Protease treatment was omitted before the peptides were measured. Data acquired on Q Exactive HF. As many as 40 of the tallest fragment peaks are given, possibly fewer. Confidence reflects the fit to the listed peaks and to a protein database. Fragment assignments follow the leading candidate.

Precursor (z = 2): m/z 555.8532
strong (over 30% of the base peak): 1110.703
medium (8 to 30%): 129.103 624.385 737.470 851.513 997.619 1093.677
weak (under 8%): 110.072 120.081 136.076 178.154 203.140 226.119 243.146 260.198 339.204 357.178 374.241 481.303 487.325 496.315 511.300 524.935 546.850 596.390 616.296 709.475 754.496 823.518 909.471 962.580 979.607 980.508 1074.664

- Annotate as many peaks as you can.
  260.20 (y2+) | 374.24 (y3+) | 481.30 (b9-H2O++) | 487.33 (y4+) | 511.30 (b5+) | 546.85 (prec-H2O++) | 596.39 (a6+) | 624.39 (b6+) | 709.48 (a7+) | 737.47 (b7+) | 823.52 (a8+) | 851.51 (b8+) | 962.58 (b9-NH3+) | 979.61 (b9+) | 1110.70 (prec+)

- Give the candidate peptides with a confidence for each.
  1. RVGPTILNKI (confidence 0.99)

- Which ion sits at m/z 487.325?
  The peak at m/z 487.325 is y4+: the last 4 residues (LNKI), charge 1+.